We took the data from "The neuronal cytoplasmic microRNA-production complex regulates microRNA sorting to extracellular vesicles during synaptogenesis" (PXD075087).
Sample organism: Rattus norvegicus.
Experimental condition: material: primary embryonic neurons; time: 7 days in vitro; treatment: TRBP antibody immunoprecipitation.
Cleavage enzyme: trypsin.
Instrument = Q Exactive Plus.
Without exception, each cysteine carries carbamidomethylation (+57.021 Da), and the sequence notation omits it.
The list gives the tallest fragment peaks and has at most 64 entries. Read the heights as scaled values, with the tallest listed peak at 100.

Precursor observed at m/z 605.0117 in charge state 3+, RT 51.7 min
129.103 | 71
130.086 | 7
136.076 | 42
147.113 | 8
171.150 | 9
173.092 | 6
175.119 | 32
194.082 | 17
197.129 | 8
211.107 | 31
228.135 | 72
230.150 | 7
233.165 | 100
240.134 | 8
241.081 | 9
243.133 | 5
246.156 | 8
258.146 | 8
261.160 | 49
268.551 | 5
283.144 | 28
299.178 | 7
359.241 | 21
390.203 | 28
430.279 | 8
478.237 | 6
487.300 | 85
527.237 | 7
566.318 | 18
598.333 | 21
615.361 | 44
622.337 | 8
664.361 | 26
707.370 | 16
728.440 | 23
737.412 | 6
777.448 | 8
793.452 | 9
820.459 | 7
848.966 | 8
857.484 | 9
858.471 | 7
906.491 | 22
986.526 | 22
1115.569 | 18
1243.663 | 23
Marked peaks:
175.12,y1 +R
246.16,y2 +A
359.24,y3 +L
430.28,y4 +A
487.30,y5 +G
615.36,y6 +Q
728.44,y7 +L
857.48,y8 +E
986.53,y9 +E
1115.57,y10 +E
1243.66,y11 +K
622.34,y11++
793.45,y14++ +LTK
228.14,b2 +VQ
598.33,y6-NH3
848.97,y15-NH3++
211.11,b2-NH3
230.15,internal TK
240.13,internal KE-H2O
243.13,internal EL
258.15,internal KE
Match: VQLTKKEEELQGALAR
Confidence in the match: almost certain, 99%
Other contenders: nothing close
Formula: C78H137N23O26
Monoisotopic mass: 1812.0105 Da
Share of listed intensity explained: 48%
Bond coverage: 12 of 15
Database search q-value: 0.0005
Taxon: Rattus norvegicus
Neutral mass: 1812.013 Da
Order not fixed by the main ion series: V1-Q2, L3-K5